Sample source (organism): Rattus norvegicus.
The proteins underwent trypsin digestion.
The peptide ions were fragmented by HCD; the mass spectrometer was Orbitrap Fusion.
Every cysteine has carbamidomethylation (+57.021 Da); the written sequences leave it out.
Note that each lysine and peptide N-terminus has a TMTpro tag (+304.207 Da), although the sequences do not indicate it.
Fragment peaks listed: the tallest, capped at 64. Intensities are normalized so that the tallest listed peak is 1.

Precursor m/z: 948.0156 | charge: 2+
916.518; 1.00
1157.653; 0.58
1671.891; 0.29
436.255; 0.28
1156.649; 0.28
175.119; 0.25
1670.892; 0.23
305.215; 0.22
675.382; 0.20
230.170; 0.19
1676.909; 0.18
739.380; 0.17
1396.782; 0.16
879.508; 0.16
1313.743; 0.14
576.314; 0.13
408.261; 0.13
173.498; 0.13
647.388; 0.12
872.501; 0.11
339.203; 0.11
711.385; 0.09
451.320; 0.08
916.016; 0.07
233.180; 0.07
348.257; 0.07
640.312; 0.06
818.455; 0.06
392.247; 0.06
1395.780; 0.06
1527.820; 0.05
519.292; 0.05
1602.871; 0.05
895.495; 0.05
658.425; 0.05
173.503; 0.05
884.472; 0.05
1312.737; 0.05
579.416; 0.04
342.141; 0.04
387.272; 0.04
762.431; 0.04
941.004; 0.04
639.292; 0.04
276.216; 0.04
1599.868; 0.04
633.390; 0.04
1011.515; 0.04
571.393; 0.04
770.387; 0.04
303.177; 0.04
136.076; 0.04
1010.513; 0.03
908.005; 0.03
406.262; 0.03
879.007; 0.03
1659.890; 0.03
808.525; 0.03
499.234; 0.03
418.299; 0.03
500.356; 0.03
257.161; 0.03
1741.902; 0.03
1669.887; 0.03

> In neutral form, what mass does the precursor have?
First m/z − 1.00728, then × 2: 1894.017 Da.

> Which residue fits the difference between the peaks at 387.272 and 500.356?
That is a gap of 113.084, so it matches leucine or isoleucine (L/I) (residue mass 113.084).

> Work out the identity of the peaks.
y(1)+ +R 175.119
y(3)+ +LV 387.272
y(4)+ +L 500.356
y(5)+ +A 571.393
y(6)+ +S 658.425
y(7)+ +C 818.455
y(10)+ +PLQ 1156.649
y(12)+ +GV 1312.737
b(1)+ +M 436.255
b(3)+ +M(+15.99)G 640.312
b(4)+ +V 739.380
y(2)-NH3+ 257.161
y(13)-CH4SO+ 1395.780
b(2)-CH4SO+ 519.292
b(3)-CH4SO+ 576.314
b(4)-CH4SO+ 675.382
a(1)+ 408.261
a(4)+ 711.385
parent-CH4SO++ 916.016
int PLQ 339.203
int PLQC 499.234
cleaved tag 305.215

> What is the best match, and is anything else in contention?
  MM(+15.99)GVPLQCSALLVR (95%)

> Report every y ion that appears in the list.
y1, y3, y4, y5, y6, y7, y10 and y12.

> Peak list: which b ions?
b1, b3 and b4.